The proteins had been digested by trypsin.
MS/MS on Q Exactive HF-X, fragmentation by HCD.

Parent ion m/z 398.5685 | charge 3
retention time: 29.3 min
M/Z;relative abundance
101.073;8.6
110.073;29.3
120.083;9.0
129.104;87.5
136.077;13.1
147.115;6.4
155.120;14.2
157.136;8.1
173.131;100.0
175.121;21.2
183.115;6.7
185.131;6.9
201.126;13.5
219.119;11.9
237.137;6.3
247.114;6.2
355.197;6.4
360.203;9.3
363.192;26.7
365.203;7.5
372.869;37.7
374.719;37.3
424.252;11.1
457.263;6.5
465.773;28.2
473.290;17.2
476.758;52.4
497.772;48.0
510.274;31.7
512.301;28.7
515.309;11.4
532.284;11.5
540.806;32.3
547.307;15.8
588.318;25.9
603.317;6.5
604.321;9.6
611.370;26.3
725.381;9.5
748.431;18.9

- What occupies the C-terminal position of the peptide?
  Residue: arginine (R).

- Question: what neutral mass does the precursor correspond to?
  1192.684 Da, calculated as (m/z − 1.00728) × 3.

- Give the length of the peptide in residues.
  The peptide has 11 residues.

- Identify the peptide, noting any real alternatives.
  LKGGLHDLANR (confidence 99%)

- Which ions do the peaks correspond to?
  y(9)++	476.758
y(10)++	540.806
Imm-H	110.073
y(6)++	363.192
y(5)+	588.318
y(1)+	175.121
y(4)+	473.290
y(6)+	725.381
y(3)+	360.203

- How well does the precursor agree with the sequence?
  The calculated value is m/z 398.5632, and the resulting error is +13.4 ppm.

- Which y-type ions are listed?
  y1, y3, y4, y5, y6, y9 and y10.

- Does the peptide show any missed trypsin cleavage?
  It contains 1, located after K2.

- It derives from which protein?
  Alpha-galactosidase (KII88_02205, A0AB35FY71, Leuconostoc gelidum), residues 394 to 404 (not unique: other genes encoding it, 1).